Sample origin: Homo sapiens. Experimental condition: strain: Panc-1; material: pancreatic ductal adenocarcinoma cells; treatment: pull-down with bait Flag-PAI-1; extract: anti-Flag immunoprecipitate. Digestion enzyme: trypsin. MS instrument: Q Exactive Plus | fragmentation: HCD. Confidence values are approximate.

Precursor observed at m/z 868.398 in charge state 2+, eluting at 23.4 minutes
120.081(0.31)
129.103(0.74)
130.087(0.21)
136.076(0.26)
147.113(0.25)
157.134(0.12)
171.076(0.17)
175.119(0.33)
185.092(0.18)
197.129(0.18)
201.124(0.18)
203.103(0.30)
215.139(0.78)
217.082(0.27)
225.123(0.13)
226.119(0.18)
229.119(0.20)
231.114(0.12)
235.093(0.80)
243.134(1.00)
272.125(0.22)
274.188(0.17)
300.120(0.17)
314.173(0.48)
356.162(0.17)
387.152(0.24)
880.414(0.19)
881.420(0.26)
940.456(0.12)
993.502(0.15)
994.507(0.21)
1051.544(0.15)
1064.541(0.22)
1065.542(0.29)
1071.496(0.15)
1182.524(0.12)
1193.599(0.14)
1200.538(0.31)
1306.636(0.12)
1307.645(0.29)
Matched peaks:
243.13 → b2
235.09 → y2
215.14 → a2
1200.54 → b10
217.08 → y2-H2O
356.16 → b3-H2O
1071.50 → b9
225.12 → b2-H2O
1182.52 → b10-H2O
Top hit: ELMGPWNKDEISTTD
P(correct): 0.90
Modifications: none
Chemical formula: C74H114N18O28S
Calculated monoisotopic mass: 1734.7771 Da
Matched intensity: 34%
Observed mass: 1734.781 Da